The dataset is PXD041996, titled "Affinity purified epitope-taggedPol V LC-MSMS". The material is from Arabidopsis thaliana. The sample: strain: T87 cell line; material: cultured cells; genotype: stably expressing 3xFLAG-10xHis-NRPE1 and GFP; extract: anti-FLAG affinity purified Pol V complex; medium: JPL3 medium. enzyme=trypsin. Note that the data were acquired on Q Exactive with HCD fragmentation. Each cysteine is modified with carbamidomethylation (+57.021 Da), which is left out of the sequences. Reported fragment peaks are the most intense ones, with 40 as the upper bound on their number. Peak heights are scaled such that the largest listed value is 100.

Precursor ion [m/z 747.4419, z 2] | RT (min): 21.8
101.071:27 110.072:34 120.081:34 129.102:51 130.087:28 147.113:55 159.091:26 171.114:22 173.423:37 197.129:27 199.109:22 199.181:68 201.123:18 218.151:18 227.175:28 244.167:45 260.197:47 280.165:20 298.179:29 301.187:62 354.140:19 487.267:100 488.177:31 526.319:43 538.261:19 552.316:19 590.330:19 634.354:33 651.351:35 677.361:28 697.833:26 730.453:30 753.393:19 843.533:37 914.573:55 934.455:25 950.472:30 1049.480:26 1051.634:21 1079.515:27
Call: LISEHALTLQQIK
Match probability: 99%
PTMs: none | Calculated monoisotopic mass: 1492.8613 Da | Explained intensity: 46% | Measured neutral mass: 1492.869 Da | Order not shown by the fragments: S3-E4, T8-Q11
Ions assigned:
101.071 27 imm(Q)
110.072 34 imm(H)
120.081 34 unassigned
129.102 51 y1-18
130.087 28 y1-17
147.113 55 y1
159.091 26 unassigned
171.114 22 unassigned
173.423 37 unassigned
197.129 27 unassigned
199.109 22 unassigned
199.181 68 a2
201.123 18 unassigned
218.151 18 unassigned
227.175 28 b2
244.167 45 unassigned
260.197 47 y2
280.165 20 unassigned
298.179 29 unassigned
301.187 62 unassigned
354.140 19 int SEH
487.267 100 unassigned
488.177 31 unassigned
526.319 43 y9^2
538.261 19 unassigned
552.316 19 unassigned
590.330 19 unassigned
634.354 33 y11^2
651.351 35 b6
677.361 28 unassigned
697.833 26 unassigned
730.453 30 y6
753.393 19 unassigned
843.533 37 y7
914.573 55 y8
934.455 25 unassigned
950.472 30 unassigned
1049.480 26 unassigned
1051.634 21 y9
1079.515 27 unassigned
Further peaks fit a co-eluting peptide: ITTVECLSGTGSLR/2 at m/z 747.39, with y6 590.330, y7 677.361, y9 950.472, y10 1079.515